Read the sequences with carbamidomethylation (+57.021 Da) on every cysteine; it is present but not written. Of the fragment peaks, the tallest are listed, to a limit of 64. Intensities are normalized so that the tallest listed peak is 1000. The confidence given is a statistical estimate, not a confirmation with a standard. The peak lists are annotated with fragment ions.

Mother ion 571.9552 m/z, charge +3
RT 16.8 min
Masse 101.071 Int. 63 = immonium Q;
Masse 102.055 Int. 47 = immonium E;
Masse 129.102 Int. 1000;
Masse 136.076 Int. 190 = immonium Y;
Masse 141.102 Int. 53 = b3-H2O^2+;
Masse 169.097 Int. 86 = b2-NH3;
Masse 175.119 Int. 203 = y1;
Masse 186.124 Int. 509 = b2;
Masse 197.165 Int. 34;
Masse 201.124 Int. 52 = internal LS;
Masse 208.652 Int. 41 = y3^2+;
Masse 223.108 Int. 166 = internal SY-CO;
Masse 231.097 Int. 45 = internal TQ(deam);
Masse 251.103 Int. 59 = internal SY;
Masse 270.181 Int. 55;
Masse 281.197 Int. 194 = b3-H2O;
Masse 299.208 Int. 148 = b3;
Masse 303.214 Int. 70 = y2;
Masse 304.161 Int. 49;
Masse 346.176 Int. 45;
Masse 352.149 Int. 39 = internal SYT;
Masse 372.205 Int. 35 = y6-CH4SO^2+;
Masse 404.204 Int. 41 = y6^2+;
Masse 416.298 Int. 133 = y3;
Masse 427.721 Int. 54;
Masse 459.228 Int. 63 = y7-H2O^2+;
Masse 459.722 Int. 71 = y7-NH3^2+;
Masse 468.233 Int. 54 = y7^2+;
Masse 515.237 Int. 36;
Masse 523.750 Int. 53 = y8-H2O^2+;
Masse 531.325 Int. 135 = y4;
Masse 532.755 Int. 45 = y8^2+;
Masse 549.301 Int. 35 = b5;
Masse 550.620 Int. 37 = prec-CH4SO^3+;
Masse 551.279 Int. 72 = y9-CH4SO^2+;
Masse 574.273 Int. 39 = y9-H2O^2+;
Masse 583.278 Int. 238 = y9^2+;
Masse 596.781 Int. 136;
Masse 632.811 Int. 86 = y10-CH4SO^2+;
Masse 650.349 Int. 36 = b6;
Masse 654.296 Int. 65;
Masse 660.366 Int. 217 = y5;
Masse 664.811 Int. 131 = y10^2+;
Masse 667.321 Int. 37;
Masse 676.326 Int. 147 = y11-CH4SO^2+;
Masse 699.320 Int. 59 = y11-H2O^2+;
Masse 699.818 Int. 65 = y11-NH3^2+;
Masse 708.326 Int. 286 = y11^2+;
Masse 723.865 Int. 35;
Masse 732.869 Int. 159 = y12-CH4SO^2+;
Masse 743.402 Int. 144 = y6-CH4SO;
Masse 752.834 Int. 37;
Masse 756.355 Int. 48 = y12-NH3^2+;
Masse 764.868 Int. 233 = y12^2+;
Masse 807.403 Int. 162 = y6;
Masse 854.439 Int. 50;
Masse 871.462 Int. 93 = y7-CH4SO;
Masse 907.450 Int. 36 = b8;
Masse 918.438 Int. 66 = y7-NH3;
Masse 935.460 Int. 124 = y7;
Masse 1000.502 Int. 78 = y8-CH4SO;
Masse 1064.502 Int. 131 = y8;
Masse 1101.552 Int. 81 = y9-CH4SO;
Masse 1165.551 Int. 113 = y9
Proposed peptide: GKLSYTQ(deam)QM(ox)EDLKR (prob. 0.98)
Mods: deamidation on Q7 and oxidation on M9 | Elemental formula: C72H120N20O26S | Matched intensity: 77% | Cleavages seen: 12 of 13 | Organism: Homo sapiens | Measured neutral mass: 1712.844 Da | Order not shown by the fragments: G1-K2

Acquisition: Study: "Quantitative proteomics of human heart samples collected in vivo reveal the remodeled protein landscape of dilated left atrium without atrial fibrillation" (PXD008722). The biological material was derived from Homo sapiens. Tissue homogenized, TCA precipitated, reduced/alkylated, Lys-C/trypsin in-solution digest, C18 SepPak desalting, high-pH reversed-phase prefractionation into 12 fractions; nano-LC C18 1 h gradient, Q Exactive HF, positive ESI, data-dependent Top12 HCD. Sample conditions: material: right atrium biopsy; clinical group: mitral valve regurgitation; fraction: 6. Protein cleavage by trypsin. The spectra were recorded with HCD fragmentation.